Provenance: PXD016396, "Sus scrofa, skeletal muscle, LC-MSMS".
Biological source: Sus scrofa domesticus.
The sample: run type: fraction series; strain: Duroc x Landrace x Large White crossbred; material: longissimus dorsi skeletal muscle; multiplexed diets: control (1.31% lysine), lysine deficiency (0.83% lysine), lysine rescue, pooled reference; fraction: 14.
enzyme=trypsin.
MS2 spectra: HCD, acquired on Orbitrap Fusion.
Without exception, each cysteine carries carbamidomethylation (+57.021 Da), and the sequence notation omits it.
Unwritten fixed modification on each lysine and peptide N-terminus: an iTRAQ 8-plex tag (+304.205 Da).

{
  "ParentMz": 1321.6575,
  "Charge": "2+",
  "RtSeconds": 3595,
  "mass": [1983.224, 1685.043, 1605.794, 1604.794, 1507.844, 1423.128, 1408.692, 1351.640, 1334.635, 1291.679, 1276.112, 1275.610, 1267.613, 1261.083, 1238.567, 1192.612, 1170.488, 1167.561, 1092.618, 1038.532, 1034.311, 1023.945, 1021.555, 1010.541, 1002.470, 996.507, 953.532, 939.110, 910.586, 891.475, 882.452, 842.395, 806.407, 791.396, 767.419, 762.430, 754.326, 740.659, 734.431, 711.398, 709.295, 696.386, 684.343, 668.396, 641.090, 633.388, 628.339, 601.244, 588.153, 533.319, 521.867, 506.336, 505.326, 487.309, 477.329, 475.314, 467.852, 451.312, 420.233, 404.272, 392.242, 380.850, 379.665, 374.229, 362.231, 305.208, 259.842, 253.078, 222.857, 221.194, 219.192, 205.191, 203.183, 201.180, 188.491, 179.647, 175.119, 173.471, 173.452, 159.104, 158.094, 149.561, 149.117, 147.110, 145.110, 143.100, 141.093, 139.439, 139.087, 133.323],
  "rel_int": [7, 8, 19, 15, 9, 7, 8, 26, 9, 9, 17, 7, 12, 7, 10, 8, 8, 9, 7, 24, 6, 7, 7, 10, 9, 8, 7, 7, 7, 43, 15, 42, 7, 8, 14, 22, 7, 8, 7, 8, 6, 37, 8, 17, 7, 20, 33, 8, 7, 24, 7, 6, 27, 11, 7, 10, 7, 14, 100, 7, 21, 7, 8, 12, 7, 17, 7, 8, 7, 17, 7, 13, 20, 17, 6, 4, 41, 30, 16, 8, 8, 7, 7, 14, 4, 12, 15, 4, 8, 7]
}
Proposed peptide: SLQEEFPGVPSPLDAAVECHR (99%)
PTMs: only the fixed ones; Formula: C108[13C]7H180N31[15N]O37S; Precursor error: -4.1 ppm; Explained intensity: 33%; Bond coverage: 12 of 20
Peak labels:
y1-NH3 158.094
y1 175.119
b1 392.242
a2 477.329
b2-H2O 487.309
b2 505.326
y4 601.244
b3 633.388
a4 734.431
y6-NH3 754.326
b4 762.430
y7 842.395
b5 891.475
a6 1010.541
b6 1038.532
y10 1167.561
b8 1192.612
b9 1291.679
y12-NH3 1334.635
y12 1351.640
y15 1604.794
y15 isotope 1605.794